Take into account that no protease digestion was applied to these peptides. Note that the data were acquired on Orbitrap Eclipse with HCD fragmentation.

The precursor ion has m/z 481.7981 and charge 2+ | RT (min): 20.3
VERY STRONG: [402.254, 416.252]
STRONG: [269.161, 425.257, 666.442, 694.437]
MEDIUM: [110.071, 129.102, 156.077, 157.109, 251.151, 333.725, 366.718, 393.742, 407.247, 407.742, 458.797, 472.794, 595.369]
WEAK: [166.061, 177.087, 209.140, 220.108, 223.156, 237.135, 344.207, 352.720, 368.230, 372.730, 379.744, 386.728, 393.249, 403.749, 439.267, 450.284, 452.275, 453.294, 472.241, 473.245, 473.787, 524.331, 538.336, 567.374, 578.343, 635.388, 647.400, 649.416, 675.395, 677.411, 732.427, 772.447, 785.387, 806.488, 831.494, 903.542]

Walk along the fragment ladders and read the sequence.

Precursor record: m/z 481.7981 | charge 2+ | neutral mass 961.582 Da.

The y-ion series, read from the C-terminus, with a start of 19.018 (water plus a proton):
y2 269.161: +250.143 = a gap that could be H + L/I
y3 368.230: +99.069 = V
y4 439.267: +71.037 = A
y 806.488: +367.221 = a gap, left open
Beyond the last y ion, up to the whole peptide (MH+): 156.10 = R

b series, N-terminal residue first, counted from a proton (1.007):
b 453.294: +452.287 = a gap, left open
b 524.331: +71.037 = A
b 595.369: +71.038 = A
b 694.437: +99.068 = V
b 831.494: +137.057 = H
Delta mass, final b ion to full peptide (MH+ minus water): 113.08 = L/I

Joining the ladders at b 453.294 and y 806.488: 296.19 = a gap, left open

That gives R{296.19}AAVHL; these steps do not settle the rest. I and L are not distinguished.

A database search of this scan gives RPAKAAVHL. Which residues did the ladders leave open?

- PAK: calculated 296.185, observed 296.19
Whole peptide: calculated 961.582 Da, measured 961.582.

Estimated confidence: 99%
Ion assignments: 416.252 b8++; 269.161 y2; 694.437 b7; 666.442 a7; 110.071 immonium H; 472.794 parent-H2O++; 595.369 b6; 251.151 y2-H2O; 407.247 b8-H2O++; 407.742 b8-NH3++; 567.374 a6; 806.488 y8; 237.135 b2-NH3; 368.230 y3; 677.411 b7-NH3; 524.331 b5; 578.343 b6-NH3; 538.336 PAKAAV internal; 831.494 b8; 403.749 y8++; 453.294 b4; 439.267 y4